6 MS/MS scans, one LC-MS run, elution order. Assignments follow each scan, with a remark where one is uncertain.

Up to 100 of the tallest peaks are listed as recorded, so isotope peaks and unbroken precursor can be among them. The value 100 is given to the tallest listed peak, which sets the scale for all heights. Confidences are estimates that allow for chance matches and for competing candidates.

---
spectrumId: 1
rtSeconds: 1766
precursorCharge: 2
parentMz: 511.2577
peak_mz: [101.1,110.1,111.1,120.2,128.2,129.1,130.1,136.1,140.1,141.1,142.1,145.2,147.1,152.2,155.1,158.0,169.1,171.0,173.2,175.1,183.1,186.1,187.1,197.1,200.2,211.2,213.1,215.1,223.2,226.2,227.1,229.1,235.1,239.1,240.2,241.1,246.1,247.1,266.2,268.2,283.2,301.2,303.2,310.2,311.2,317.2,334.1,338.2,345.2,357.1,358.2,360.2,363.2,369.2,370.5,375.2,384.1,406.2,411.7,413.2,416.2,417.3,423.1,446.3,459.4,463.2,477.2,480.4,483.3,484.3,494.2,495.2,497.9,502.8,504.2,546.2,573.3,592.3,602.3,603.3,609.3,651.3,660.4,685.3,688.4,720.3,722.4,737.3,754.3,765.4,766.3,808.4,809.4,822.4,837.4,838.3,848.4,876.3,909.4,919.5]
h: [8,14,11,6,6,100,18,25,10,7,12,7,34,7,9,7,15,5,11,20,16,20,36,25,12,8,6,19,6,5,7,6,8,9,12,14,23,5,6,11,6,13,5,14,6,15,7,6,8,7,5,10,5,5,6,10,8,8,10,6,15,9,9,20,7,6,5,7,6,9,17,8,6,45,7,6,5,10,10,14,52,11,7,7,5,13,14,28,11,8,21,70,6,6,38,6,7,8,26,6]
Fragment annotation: 175.1 is y1+, 246.1 is y2+, 416.2 is y4+, 602.3 is y6+, 765.4 is y7+, 477.2 is b4+, 158.0 is y1-NH3+, 239.1 is b2-H2O+, 240.2 is b2-NH3+, 101.1 is a1+, 136.1 is Y immonium
Putative peptide: QQYGEGLAR - 80%

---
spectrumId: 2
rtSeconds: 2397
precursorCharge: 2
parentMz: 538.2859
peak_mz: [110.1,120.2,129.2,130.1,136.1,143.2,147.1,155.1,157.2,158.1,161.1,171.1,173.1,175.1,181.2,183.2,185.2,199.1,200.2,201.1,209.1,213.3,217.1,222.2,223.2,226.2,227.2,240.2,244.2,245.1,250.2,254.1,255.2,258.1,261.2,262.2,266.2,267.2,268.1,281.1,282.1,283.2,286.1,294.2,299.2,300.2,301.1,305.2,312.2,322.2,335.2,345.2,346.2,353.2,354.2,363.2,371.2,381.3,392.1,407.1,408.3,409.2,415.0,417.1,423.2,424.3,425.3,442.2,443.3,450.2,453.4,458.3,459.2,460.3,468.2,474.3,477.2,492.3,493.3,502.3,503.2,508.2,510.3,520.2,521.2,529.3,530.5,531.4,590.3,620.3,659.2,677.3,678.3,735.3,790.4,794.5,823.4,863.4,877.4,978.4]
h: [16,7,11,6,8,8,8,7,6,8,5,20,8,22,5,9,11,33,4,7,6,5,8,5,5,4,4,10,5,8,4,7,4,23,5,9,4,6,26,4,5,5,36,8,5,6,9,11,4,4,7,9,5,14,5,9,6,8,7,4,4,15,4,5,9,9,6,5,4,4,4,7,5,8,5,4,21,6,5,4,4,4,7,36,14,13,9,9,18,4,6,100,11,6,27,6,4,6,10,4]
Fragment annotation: no assignments
Putative peptide: not identified

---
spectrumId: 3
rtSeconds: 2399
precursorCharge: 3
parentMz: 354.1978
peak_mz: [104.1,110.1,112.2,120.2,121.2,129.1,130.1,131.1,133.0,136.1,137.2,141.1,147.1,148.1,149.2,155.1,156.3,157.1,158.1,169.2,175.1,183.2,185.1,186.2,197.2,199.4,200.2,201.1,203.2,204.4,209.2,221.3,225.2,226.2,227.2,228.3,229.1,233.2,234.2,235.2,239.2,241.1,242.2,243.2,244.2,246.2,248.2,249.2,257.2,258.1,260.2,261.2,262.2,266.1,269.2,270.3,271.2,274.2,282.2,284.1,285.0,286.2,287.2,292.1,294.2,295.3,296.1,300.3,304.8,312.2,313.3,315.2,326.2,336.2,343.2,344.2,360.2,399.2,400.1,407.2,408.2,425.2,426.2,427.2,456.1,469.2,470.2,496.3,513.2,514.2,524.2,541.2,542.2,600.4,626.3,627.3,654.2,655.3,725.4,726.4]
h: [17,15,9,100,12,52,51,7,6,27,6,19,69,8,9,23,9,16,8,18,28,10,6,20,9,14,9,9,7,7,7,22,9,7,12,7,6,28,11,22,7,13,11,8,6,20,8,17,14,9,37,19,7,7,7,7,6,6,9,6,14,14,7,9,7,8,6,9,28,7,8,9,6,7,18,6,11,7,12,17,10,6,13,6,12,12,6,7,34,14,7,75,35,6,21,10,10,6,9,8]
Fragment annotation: no assignments
Putative peptide: no peptide assigned

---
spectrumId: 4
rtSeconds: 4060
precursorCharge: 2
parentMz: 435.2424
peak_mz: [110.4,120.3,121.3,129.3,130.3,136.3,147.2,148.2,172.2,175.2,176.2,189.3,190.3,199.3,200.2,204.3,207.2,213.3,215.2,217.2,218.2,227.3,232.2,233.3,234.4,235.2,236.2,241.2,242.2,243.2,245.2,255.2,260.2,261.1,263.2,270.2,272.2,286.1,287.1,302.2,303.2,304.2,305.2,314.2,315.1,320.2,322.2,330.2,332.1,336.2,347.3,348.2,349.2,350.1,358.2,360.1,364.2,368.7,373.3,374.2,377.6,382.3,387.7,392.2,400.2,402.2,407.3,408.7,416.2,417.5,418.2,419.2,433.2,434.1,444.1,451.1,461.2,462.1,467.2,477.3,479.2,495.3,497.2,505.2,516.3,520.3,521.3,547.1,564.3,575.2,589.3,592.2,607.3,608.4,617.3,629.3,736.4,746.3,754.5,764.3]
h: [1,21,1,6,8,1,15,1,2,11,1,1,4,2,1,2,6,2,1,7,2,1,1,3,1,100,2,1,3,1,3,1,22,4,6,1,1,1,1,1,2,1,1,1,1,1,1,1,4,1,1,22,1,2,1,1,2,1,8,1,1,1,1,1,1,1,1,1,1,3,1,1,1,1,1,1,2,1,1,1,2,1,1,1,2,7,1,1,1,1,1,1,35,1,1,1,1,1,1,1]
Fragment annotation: 147.2 is y1+, 260.2 is y2+, 373.3 is y3+, 520.3 is y4+, 607.3 is y5+, 263.2 is b2+, 242.2 is y2-H2O+, 245.2 is b2-H2O+, 332.1 is b3-H2O+, 235.2 is a2+, 120.3 is F immonium, 374.2 is y3+ M+1, 521.3 is y4+ M+1, 608.4 is y5+ M+1
Putative peptide: DFSFIIK - 95%
Molecular formula: C43H64N8O11
Bonds covered: 5 of 6
Order not shown by the fragments: D1-F2

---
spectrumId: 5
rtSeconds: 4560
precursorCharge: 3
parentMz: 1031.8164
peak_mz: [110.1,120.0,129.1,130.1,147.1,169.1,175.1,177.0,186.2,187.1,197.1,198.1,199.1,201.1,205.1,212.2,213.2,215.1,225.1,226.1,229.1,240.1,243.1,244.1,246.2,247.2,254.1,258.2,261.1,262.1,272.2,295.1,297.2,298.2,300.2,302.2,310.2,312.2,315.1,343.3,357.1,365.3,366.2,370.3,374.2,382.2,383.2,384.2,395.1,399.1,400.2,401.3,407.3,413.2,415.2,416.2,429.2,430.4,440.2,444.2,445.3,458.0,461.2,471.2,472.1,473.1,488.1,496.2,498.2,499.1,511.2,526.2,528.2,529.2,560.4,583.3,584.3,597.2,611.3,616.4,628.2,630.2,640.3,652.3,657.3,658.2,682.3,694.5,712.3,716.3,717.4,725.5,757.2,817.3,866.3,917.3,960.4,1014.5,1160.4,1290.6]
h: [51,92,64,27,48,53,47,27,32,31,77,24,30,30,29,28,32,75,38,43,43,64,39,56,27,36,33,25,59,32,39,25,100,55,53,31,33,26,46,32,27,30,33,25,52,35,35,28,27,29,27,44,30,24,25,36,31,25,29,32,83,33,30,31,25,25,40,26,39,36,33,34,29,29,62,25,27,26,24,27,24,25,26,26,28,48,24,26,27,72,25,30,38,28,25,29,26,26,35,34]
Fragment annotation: no assignments
Putative peptide: unknown

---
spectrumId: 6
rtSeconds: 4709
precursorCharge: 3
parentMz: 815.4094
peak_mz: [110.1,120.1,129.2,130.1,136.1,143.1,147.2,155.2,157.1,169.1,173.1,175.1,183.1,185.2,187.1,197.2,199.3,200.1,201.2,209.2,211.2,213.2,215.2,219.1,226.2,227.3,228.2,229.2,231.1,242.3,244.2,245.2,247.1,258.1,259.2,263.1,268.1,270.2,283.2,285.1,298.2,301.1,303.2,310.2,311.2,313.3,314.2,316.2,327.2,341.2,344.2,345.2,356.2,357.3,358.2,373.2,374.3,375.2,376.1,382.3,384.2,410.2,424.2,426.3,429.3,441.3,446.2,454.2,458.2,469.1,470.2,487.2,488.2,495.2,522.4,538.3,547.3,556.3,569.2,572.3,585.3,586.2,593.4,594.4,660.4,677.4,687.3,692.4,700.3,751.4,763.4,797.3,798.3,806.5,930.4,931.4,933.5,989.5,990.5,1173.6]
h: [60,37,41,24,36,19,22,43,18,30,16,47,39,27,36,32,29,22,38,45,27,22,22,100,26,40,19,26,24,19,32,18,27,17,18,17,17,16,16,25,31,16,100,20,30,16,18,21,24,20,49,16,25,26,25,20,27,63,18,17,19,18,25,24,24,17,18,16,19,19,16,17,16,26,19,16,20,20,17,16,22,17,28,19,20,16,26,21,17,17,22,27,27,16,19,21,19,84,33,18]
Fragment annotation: no assignments
Putative peptide: no peptide assigned

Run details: The analysed material came from Salmonella phage SPN3US. The sample: material: cells; medium: M9CA medium with glucose. Enzyme used for proteolysis: trypsin. The spectra were recorded on Orbitrap Fusion Lumos. Low-resolution MS/MS; allow 0.5 m/z on fragment masses.